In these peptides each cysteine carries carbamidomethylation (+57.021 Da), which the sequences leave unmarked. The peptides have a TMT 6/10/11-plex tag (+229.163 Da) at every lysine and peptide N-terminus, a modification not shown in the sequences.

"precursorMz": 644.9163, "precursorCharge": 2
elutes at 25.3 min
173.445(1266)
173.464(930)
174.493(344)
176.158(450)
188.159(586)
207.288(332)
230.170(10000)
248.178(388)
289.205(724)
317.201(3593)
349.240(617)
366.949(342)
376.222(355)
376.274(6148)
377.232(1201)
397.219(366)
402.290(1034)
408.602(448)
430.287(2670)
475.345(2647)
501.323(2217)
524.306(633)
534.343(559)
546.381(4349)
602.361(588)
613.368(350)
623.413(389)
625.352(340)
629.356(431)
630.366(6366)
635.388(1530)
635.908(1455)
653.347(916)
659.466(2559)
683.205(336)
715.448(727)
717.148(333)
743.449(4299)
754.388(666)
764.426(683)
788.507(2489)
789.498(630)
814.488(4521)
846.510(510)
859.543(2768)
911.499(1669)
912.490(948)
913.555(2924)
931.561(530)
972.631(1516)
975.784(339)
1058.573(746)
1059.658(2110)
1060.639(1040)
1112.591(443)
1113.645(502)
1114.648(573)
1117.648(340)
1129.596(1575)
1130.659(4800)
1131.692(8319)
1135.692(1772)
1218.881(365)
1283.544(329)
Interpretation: SLAEIAVK
Certainty: near certain, 99%
Modifications: only the fixed ones; Precursor mass error: +1.0 ppm; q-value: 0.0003; Observed mass: 1287.818 Da
Fragment annotation:
230.170 → whole tag
289.205 → a1
317.201 → b1
376.274 → y1
402.290 → a2
430.287 → b2
475.345 → y2
501.323 → b3
546.381 → y3
630.366 → b4
635.908 → p-H2O^2
659.466 → y4
743.449 → b5
788.507 → y5
814.488 → b6
859.543 → y6
913.555 → b7
972.631 → y7
Another precursor seems to contribute: FFETSAK (2+, m/z 644.37): b2 524.306, y3 534.343, y4 635.388, b3 653.347, y6 911.499

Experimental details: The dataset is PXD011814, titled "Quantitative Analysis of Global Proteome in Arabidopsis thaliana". Sample: Arabidopsis thaliana. Conditions of this sample: material: seedling. Protease used: trypsin. Measured on Q Exactive (HCD).